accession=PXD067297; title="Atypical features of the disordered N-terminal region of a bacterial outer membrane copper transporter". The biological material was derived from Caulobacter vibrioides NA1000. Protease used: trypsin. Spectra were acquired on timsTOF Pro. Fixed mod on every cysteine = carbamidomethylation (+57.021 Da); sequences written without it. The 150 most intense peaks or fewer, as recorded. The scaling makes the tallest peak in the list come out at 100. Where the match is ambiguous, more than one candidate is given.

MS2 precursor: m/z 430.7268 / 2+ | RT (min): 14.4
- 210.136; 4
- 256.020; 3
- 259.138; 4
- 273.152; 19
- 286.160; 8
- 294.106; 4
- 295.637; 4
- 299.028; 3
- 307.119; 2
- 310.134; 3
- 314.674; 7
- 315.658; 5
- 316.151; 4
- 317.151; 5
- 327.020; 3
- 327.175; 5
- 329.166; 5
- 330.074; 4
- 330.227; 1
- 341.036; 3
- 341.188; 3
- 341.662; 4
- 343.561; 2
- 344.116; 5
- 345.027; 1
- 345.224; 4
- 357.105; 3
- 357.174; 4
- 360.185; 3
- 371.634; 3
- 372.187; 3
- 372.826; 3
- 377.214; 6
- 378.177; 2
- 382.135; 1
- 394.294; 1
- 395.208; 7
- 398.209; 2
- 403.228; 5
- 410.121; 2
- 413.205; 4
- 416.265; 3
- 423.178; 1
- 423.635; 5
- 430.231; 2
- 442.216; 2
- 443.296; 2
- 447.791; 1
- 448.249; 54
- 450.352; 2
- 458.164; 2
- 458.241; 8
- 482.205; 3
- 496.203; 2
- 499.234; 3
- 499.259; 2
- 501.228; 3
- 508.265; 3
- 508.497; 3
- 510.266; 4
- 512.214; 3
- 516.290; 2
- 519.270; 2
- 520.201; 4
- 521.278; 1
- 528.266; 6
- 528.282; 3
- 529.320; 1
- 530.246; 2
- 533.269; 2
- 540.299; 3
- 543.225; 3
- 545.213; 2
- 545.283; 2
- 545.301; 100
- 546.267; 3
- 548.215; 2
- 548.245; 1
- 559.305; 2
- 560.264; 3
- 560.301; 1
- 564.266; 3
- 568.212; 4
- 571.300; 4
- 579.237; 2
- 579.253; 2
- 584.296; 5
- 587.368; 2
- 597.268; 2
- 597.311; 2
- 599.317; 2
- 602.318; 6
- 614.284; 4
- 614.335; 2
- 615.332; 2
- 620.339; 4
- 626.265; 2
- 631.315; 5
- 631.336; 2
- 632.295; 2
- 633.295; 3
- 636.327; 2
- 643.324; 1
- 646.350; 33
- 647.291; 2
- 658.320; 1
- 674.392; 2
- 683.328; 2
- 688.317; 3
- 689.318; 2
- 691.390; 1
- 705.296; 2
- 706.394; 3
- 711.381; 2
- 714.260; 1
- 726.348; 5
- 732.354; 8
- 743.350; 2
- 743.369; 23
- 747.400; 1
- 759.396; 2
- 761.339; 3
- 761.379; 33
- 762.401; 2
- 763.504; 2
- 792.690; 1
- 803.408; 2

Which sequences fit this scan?
VDTPATTR
Chance of being right: 98%

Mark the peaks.
m/z 377.21: y3 +TTR
m/z 448.25: y4 +A
m/z 545.30: y5 +P
m/z 273.15: y5^2
m/z 646.35: y6 +T
m/z 761.38: y7 +D
m/z 316.15: b3 +VDT
m/z 413.21: b4 +P
m/z 259.14: y2-NH3
m/z 360.19: y3-NH3
m/z 528.28: y5-NH3
m/z 314.67: y6-H2O^2
m/z 743.37: y7-H2O
m/z 372.19: y7-H2O^2

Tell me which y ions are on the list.
y3, y4, y5, y6 and y7.

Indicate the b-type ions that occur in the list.
b3 and b4.

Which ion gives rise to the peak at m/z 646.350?
m/z: 646.350 | Ion: y6 | Description: the last 6 residues (TPATTR), charge 1+

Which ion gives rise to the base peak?
That peak, m/z 545.301, is y5: the last 5 residues (PATTR), charge 1+.